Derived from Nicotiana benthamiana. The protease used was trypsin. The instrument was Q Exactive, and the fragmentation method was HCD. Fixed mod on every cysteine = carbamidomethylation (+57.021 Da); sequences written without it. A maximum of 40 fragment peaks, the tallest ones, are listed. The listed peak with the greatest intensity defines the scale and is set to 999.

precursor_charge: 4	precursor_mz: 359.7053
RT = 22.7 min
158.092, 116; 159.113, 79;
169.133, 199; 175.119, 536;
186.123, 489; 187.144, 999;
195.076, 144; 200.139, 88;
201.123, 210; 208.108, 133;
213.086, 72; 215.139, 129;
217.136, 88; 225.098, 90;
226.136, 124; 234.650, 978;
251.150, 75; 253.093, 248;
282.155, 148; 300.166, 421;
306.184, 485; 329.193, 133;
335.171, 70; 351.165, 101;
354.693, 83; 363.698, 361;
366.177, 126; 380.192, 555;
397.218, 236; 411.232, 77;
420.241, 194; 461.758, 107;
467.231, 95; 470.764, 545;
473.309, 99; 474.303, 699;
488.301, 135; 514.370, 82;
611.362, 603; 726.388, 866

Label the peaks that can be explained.
175.12 y(1) +R; 474.30 y(4) +LSV; 611.36 y(5) +H; 306.18 y(5)++; 726.39 y(6) +D; 363.70 y(6)++; 420.24 y(7)++ +L; 470.76 y(8)++ +T; 186.12 b(2) +GK; 300.17 b(3) +N; 397.22 b(4) +P; 158.09 y(1)-NH3; 354.69 y(6)-H2O++; 411.23 y(7)-H2O++; 461.76 y(8)-H2O++; 282.16 b(3)-H2O; 380.19 b(4)-NH3; 187.14 int. TL-CO; 201.12 int. VT; 215.14 int. TL; 225.10 int. DH-CO; 251.15 int. HL; 253.09 int. DH; 366.18 int. LDH

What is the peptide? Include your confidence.
GKNPVTLDHLSVR, secure, 99%

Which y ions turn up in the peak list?
y1, y4, y5, y6, y7 and y8.

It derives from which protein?
Small nuclear ribonucleoprotein Sm D1 (LOC104215779, A0A1U7VQ16, Nicotiana sylvestris), residues 49 to 61 (shared; other genes: 3).

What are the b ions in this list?
b2, b3 and b4.